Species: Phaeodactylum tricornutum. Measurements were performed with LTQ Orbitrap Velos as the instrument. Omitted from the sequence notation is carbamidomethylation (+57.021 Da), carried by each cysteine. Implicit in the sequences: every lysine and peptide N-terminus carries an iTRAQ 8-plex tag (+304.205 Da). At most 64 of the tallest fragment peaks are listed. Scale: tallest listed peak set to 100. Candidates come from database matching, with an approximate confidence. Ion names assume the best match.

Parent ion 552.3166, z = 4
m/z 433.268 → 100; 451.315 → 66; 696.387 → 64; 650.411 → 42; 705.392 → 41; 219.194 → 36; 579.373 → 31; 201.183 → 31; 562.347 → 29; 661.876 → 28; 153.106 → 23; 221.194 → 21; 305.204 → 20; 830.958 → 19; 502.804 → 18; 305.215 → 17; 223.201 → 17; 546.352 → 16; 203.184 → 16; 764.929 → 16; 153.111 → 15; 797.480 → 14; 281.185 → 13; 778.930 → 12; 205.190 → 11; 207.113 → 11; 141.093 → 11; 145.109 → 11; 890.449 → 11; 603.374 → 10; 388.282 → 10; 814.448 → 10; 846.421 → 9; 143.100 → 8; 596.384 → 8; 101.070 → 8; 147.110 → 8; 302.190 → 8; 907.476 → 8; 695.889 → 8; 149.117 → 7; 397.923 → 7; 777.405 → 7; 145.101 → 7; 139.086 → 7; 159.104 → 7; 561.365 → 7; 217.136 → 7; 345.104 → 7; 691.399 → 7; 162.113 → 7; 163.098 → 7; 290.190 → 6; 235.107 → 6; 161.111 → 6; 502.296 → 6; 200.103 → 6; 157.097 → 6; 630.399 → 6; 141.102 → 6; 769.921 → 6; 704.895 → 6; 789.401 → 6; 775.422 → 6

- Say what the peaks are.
  y1 = 451.315, y2 = 579.373, y2 2+ = 290.190, y3 = 650.411, y4 = 797.480, y10 2+ = 830.958, b1 = 433.268, b2 = 546.352, b3 = 603.374, b5 = 775.422, b6 = 890.449, b7 2+ = 661.876, b8 2+ = 705.392, b9 2+ = 778.930, b10 2+ = 814.448, y2-H2O = 561.365, y2-NH3 = 562.347, y8-H2O 2+ = 764.929, b8-H2O 2+ = 696.387, b9-H2O 2+ = 769.921, internal AQ = 200.103, internal SF-CO = 207.113, internal SF = 235.107, internal GGDD = 345.104, imm. Q = 101.070, cleaved tag = 305.215

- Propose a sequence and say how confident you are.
  QIGGDDKSFAQK [confident, 99%]

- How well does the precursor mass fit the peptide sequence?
  Calculated m/z: 552.3203; error: -6.7 ppm.

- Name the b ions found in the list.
  b1, b2, b3, b5, b6, b7, b8, b9 and b10.